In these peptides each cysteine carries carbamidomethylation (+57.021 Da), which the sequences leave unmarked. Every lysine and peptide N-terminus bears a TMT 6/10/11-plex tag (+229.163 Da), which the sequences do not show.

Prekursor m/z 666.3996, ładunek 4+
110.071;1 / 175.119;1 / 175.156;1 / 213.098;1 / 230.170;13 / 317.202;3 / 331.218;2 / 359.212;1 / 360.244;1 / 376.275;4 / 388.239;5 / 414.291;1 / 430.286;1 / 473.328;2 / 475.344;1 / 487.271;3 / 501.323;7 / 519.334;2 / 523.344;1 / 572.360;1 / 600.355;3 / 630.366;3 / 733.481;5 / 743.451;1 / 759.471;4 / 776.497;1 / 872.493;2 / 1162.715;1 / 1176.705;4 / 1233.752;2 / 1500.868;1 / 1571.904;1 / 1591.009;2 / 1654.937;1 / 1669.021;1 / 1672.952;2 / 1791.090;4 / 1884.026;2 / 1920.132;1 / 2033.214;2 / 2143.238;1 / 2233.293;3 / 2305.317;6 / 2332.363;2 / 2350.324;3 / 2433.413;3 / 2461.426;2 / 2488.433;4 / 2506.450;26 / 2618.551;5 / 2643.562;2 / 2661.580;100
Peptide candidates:
#1 TVAELEAEKAATITPFRK, probability 0.98
Calculated monoisotopic mass: 2661.5674 Da
Precursor mass error: +0.7 ppm
Intensity explained: 27%
Bond coverage: 13 of 17
Organism: Homo sapiens
Order not shown by the fragments: A7-E8, I13-T14, P15-R17
Fragment matches: y1 (376.28); y4 (776.50); y8 (1162.72); y8+++ (388.24); y9 (1233.75); y10 (1591.01); y12 (1791.09); y13 (1920.13); y14 (2033.21); y16 (2233.29); y17 (2332.36); b1 (331.22); b2 (430.29); b3 (501.32); b4 (630.37); b5 (743.45); b6 (872.49); b10 (1500.87); b11 (1571.90); b12 (1672.95); y4-NH3 (759.47); b12-H2O (1654.94); a3 (473.33); cleaved tag (230.17)

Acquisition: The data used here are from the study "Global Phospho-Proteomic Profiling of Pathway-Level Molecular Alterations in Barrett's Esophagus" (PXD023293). Sample origin: Homo sapiens. Sample details: material: esophageal biopsy; multiplexed: Barrett's esophagus, paired adjacent normal and non-Barrett's control biopsies. Digestion was done with trypsin. Tandem mass spectra were obtained on Q Exactive HF-X. Fragment peaks have been charge-reduced to 1+ wherever their charge could be determined.